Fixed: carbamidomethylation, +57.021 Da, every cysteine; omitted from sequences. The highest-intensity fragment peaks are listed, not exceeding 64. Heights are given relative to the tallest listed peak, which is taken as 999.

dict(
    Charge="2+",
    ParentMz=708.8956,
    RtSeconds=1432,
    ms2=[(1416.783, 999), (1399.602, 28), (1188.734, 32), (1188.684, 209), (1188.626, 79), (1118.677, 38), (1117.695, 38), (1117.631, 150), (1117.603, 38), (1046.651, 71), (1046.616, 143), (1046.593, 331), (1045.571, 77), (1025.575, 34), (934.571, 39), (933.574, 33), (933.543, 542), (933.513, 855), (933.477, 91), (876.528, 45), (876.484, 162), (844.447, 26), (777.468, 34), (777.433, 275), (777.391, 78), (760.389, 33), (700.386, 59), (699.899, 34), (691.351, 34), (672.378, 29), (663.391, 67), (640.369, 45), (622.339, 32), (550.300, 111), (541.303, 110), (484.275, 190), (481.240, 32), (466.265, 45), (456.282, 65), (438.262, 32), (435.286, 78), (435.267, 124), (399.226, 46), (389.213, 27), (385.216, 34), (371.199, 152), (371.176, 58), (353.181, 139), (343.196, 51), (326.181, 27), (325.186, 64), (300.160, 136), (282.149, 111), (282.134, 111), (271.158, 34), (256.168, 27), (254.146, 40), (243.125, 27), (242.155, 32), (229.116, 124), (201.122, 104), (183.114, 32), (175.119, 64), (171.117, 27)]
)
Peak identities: y1 (175.119); a2 (201.122); b2 (229.116); b3-H2O (282.149); b3 (300.160); a4 (343.196); b4-H2O (353.181); b4 (371.199); y6 2+ (389.213); y3 (435.267); a5 (456.282); b5-H2O (466.265); b5 (484.275); b6 (541.303); y4 (550.300); b7 (640.369); y5 (663.391); p-H2O 2+ (699.899); p-NH3 2+ (700.386); y6-NH3 (760.389); y6 (777.433); y7 (876.484); y8 (933.513); y9 (1046.593); y10 (1117.631); y11 (1188.684); p (1416.783)
Best candidate: EVAALGVNIDFIR
ID confidence: very high, 99%
Modified residues: none | Formula: C64H105N17O19 | Monoisotopic mass: 1415.7773 Da | Precursor error: -0.4 ppm | Intensity explained: 68% | Bonds covered: 10 of 12 | Neutral mass: 1415.777 Da

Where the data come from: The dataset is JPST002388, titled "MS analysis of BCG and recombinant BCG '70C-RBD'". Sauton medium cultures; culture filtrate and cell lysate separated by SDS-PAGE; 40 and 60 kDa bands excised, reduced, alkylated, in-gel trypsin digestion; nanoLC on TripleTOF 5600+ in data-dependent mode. Enzyme used for proteolysis: trypsin. Which instrument? TripleTOF 5600.